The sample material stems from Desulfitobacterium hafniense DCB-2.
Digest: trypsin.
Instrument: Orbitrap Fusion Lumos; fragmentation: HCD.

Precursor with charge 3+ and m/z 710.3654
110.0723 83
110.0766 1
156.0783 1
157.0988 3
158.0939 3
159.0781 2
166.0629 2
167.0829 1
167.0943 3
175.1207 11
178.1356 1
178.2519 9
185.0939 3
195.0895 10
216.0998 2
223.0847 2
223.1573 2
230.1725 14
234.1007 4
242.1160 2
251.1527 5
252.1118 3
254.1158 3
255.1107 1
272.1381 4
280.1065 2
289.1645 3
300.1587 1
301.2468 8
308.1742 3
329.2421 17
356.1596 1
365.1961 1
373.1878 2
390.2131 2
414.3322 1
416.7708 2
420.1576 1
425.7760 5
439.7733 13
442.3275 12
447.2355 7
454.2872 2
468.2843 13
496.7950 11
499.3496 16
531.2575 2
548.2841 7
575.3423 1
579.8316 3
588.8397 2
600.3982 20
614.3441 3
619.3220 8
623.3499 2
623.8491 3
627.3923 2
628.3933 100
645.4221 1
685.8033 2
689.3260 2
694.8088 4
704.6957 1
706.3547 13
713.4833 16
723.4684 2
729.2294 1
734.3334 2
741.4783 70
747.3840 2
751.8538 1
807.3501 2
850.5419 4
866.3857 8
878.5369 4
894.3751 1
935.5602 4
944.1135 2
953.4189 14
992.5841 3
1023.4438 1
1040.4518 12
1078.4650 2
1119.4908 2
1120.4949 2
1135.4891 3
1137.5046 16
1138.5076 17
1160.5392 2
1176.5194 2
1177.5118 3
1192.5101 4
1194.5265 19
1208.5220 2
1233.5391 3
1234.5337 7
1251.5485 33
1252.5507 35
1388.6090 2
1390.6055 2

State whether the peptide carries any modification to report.
Yes, this peptide has a TMT 6/10/11-plex tag on the N-terminus, deamidation on Q4 and carbamidomethylation on C12.

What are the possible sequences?
[TMT6plex]-VLGQ[Deamidated]LHGGPSSC[Carbamidomethyl]SATGTNR
Confidence in the match: 0.99

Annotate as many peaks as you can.
* 175.1207 = y1 +R
* 289.1645 = y2 +N
* 390.2131 = y3 +T
* 447.2355 = y4 +G
* 548.2841 = y5 +T
* 619.3220 = y6 +A
* 706.3547 = y7 +S
* 866.3857 = y8 +C[Carbamidomethyl]
* 953.4189 = y9 +S
* 1040.4518 = y10 +S
* 1137.5046 = y11 +P
* 1194.5265 = y12 +G
* 1251.5485 = y13 +G
* 1388.6090 = y14 +H
* 694.8088 = y14^2
* 329.2421 = b1 +[TMT6plex]-V
* 442.3275 = b2 +L
* 499.3496 = b3 +G
* 628.3933 = b4 +Q[Deamidated]
* 741.4783 = b5 +L
* 878.5369 = b6 +H
* 439.7733 = b6^2
* 935.5602 = b7 +G
* 468.2843 = b7^2
* 992.5841 = b8 +G
* 496.7950 = b8^2
* 588.8397 = b10^2 +PS
* 158.0939 = y1-NH3
* 272.1381 = y2-NH3
* 373.1878 = y3-NH3
* 531.2575 = y5-NH3
* 689.3260 = y7-NH3
* 1119.4908 = y11-H2O
* 1176.5194 = y12-H2O
* 1177.5118 = y12-NH3
* 1233.5391 = y13-H2O
* 1234.5337 = y13-NH3
* 685.8033 = y14-H2O^2
* 723.4684 = b5-H2O
* 579.8316 = b10-H2O^2
* 623.3499 = b11-H2O^2
* 301.2468 = a1
* 414.3322 = a2
* 600.3982 = a4
* 713.4833 = a5
* 850.5419 = a6
* 704.6957 = parent-NH3^3
* 157.0988 = internal PS-CO
* 159.0781 = internal SA
* 167.0829 = internal PS-H2O
* 167.0943 = internal HG-CO
* 185.0939 = internal PS
* 195.0895 = internal HG
* 216.0998 = internal TN
* 223.1573 = internal LH-CO
* 242.1160 = internal GPS
* 251.1527 = internal LH
* 252.1118 = internal HGG
* 300.1587 = internal LGQ[Deamidated]
* 308.1742 = internal LHG
* 365.1961 = internal LHGG
* 420.1576 = internal C[Carbamidomethyl]SAT
* 110.0723 = imm. H
* 230.1725 = cleaved tag
* 623.8491 = b11-H2O^2 isotope
* 1120.4949 = y11-H2O isotope
* 1138.5076 = y11 isotope
* 1252.5507 = y13 isotope

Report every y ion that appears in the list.
y1, y2, y3, y4, y5, y6, y7, y8, y9, y10, y11, y12, y13 and y14.

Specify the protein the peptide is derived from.
Protease 1 (P15636, Achromobacter lyticus), residues 410 to 428.

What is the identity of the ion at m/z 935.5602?
That peak, m/z 935.5602, is b7: the first 7 residues (VLGQLHG), charge 1+.